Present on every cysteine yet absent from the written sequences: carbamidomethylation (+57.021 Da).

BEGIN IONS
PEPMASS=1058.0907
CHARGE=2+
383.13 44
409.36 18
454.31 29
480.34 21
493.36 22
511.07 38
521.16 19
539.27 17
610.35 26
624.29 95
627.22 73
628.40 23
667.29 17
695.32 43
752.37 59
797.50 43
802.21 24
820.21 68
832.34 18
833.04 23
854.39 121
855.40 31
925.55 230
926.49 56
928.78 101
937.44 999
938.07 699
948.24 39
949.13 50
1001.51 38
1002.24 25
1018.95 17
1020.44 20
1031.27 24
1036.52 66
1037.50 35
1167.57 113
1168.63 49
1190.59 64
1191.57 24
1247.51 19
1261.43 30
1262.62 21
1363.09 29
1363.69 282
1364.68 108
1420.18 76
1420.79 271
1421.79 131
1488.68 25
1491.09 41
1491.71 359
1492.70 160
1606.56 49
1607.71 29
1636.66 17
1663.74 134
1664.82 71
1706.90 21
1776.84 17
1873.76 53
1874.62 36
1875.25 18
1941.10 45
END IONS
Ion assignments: 480.34 -> y4, 627.22 -> y5, 797.50 -> y7, 854.39 -> y8, 925.55 -> y9, 1167.57 -> y11, 1363.69 -> y13, 1420.79 -> y14, 1491.71 -> y15, 1663.74 -> y17, 1776.84 -> y18, 1873.76 -> y19, 937.44 -> y19++, 1001.51 -> y20++, 624.29 -> b6, 695.32 -> b7, 752.37 -> b8, 1190.59 -> b12, 1488.68 -> b16, 1706.90 -> b18, 1941.10 -> b20, 610.35 -> y5-NH3, 1036.52 -> y10-H2O, 832.34 -> b9-NH3, 928.78 -> y19-H2O++ or y19-NH3++, 628.40 -> y5 isotope, 855.40 -> y8 isotope, 926.49 -> y9 isotope, 1168.63 -> y11 isotope, 1191.57 -> b12 isotope, 1364.68 -> y13 isotope, 1421.79 -> y14 isotope, 1492.70 -> y15 isotope, 1664.82 -> y17 isotope, 1874.62 -> y19 isotope
Best match: LKPIGDAGPVIEAGGIFAYAR [0.99]
Monoisotopic mass: 2114.1524 Da
Mass error: +6.8 ppm
Bond coverage: 15 of 20
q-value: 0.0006
Measured neutral mass: 2114.167 Da
Residues the ladder does not order: G5-D6, P9-V10, I11-E12, G15-I16, Y19-A20

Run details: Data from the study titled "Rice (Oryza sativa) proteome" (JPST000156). Organism: Oryza sativa. Proteins were proteolysed with trypsin. Spectra were acquired on LTQ Orbitrap. Low-resolution MS/MS; allow 0.5 m/z on fragment masses.